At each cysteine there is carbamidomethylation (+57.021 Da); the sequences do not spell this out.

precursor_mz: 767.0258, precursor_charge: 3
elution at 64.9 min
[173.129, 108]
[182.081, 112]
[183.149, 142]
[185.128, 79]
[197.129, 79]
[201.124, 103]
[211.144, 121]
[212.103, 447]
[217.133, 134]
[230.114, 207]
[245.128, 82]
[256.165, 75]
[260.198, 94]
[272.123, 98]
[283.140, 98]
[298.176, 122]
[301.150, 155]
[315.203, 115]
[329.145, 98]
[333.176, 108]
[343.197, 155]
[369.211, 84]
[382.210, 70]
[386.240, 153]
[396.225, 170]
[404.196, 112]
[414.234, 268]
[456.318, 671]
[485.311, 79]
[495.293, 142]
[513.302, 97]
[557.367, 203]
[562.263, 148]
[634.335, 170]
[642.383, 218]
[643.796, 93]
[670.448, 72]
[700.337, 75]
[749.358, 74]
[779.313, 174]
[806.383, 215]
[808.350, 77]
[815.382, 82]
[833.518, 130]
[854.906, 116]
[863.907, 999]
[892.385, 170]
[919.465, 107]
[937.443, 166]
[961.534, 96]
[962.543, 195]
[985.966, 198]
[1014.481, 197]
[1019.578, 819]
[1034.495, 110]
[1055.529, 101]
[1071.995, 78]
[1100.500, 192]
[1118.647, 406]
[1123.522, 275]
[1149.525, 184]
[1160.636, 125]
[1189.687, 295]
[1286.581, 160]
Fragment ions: 634.335 is y5+ | 749.358 is y6+ +D | 806.383 is y7+ +G | 919.465 is y8+ +I | 1034.495 is y9+ +D | 1149.525 is y10+ +D | 1286.581 is y11+ +H | 643.796 is y11++ | 700.337 is y12++ +L | 815.382 is y14++ +TE | 863.907 is y15++ +P | 937.443 is y16++ +F | 985.966 is y17++ +P | 1014.481 is y18++ +G | 1071.995 is y19++ +D | 1100.500 is y20++ +G | 272.123 is b3+ +VGD | 329.145 is b4+ +G | 245.128 is y2-NH3+ | 854.906 is y15-H2O++ | 301.150 is a4+
Candidate: VGDGPFPTELHDDIGDLMQSR
Posterior probability: 99%
Alternative assignments: none found
Mods: none
Backbone bonds with an ion: 15 of 20
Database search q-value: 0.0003
Taxon: Psylliodes chrysocephalus
Neutral mass: 2298.056 Da

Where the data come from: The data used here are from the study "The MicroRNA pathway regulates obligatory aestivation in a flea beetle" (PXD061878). The biological material was derived from Psylliodes chrysocephalus. The sample: material: whole body, adult females (pool of 4). Enzyme used for proteolysis: trypsin. Acquisition details: instrument Q Exactive, fragmentation HCD.